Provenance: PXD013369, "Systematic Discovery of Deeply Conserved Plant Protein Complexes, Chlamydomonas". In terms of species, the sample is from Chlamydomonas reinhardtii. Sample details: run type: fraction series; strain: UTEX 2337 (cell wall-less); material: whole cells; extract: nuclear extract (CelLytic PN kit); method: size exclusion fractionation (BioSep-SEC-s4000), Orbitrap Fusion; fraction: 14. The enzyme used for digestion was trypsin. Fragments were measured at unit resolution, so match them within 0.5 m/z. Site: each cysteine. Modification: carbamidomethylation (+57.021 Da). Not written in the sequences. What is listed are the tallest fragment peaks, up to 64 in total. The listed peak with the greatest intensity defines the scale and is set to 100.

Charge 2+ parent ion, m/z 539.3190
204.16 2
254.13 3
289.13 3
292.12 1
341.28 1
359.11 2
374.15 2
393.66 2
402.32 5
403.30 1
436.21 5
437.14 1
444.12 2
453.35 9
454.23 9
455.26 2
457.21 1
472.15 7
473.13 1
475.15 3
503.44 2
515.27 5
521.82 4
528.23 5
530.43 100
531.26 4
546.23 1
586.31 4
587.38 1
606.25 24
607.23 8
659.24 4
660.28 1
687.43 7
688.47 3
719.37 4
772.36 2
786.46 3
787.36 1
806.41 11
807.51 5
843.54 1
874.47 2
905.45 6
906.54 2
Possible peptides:
1. QYVTALLAAK [99%]
PTMs: none
Calculated monoisotopic mass: 1076.6230 Da
Intensity explained: 53%
Protein's organism: Chlamydomonas reinhardtii
Measured neutral mass: 1076.623 Da
Peak assignments:
530.43 → precursor-H2O 2+
687.43 → y7
402.32 → y4
515.27 → y5
586.31 → y6
659.24 → b6-NH3
688.47 → y7 isotope
475.15 → b4-NH3
786.46 → y8
289.13 → y3
374.15 → b3-NH3
772.36 → b7-NH3
660.28 → b6-NH3 isotope
587.38 → y6 isotope
403.30 → y4 isotope
787.36 → y8 isotope